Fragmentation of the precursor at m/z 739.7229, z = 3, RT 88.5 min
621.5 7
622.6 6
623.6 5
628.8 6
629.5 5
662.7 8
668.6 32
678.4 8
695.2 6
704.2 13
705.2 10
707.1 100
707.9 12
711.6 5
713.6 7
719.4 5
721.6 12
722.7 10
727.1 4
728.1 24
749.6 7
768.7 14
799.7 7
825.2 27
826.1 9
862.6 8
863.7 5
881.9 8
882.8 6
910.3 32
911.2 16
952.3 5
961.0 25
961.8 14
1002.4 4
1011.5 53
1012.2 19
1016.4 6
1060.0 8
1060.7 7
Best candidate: VPTTGIIEYPFDLQSVIFR + a sodium ion in place of a proton (+21.982 Da) (site open) (high)
Protein: Guanine nucleotide-binding protein G(q) subunit alpha (Gnaq, P21279); Protein's organism: Mus musculus
Assigned peaks: y5 = 621.5, b12++ = 678.4, y11++ = 704.2, y6 = 749.6, y12++ = 768.7, y13++ = 825.2, y7 = 862.6, y7 13C = 863.7, y14++ = 881.9, y15++ = 910.3, y16++ = 961.0, y17++ = 1011.5

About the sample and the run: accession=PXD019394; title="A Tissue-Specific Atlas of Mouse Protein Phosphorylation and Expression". The sample derives from Mus musculus. Tissue protein extracts separated by SDS-PAGE (65 µg), gel slices digested in-gel with trypsin; phosphopeptides enriched by SCX fractionation and IMAC; LC-MS/MS on LTQ-Velos-Orbitrap. The sample: run type: fraction series; material: brain; extract: whole proteome, in-gel tryptic digest; fraction: 9. Protein cleavage by trypsin. Fragmented by CID. Fragments were measured at unit resolution, so match them within 0.5 m/z.